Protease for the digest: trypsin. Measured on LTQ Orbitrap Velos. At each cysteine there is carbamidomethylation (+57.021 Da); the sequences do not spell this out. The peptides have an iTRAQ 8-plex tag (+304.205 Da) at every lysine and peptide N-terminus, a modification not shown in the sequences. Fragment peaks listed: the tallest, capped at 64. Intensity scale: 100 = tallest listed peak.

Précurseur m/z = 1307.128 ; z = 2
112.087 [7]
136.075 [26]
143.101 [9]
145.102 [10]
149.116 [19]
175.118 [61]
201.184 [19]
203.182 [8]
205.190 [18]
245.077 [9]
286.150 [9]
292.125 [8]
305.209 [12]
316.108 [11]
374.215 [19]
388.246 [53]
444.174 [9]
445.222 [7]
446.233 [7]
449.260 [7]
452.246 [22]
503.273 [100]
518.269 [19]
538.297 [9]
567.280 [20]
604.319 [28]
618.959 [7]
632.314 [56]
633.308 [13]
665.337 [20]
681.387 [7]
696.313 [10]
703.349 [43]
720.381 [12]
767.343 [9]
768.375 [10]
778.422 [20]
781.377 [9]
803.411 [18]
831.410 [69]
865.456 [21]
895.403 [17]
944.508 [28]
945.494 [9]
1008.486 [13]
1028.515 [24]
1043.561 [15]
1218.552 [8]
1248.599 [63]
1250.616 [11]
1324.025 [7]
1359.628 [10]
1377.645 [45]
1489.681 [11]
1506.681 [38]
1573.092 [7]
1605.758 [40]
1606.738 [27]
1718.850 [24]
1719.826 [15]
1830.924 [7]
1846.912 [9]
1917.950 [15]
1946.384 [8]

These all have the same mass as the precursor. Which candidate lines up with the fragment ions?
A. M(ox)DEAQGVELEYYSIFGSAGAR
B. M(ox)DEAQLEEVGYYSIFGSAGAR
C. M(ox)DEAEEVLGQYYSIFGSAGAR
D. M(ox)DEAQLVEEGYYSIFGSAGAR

D

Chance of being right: 0.99
Explained peaks: 175.118: y1, 374.215: y4, 518.269: y6, 665.337: y7, 778.422: y8, 865.456: y9, 1028.515: y10, 1248.599: y12, 1377.645: y13, 1506.681: y14, 1605.758: y15, 1718.850: y16, 1846.912: y17, 1917.950: y18, 452.246: b1, 567.280: b2, 696.313: b3, 767.343: b4, 895.403: b5, 1008.486: b6, 286.150: y3-NH3, 1359.628: y13-H2O, 1489.681: y14-NH3, 831.410: b5-CH4SO, 1043.561: b7-CH4SO, 245.077: DE internal, 444.174: DEAQ internal, 112.087: R-NH3 immonium, 136.075: Y immonium